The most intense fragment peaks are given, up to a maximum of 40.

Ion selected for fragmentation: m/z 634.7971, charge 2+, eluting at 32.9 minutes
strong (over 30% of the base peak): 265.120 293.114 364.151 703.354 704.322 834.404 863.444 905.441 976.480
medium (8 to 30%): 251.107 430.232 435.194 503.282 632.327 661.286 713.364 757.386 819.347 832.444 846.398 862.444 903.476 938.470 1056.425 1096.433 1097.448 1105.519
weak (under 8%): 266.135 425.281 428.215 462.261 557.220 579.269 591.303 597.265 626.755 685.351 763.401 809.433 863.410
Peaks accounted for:
503.282 y4
632.327 y5
834.404 y7
905.441 y8
976.480 y9
1105.519 y10
293.114 b2
364.151 b3
435.194 b4
685.351 y6-H2O
265.120 a2
428.215 int(AELN)
Proposed peptide: YEAAMAELNEK
Est. probability: 99%
PTMs: none
Mass error: +3.3 ppm
Backbone bonds with an ion: 6 of 10
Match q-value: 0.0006

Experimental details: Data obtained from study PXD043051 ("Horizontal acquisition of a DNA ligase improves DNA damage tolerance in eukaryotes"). The sample material stems from Adineta vaga. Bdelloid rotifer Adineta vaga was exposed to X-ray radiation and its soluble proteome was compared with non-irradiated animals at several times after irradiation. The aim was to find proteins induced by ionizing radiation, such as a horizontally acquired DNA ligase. Recorded for this sample: material: whole animal soluble protein extract. Peptides were produced with trypsin as the protease. MS/MS acquired on timsTOF Pro.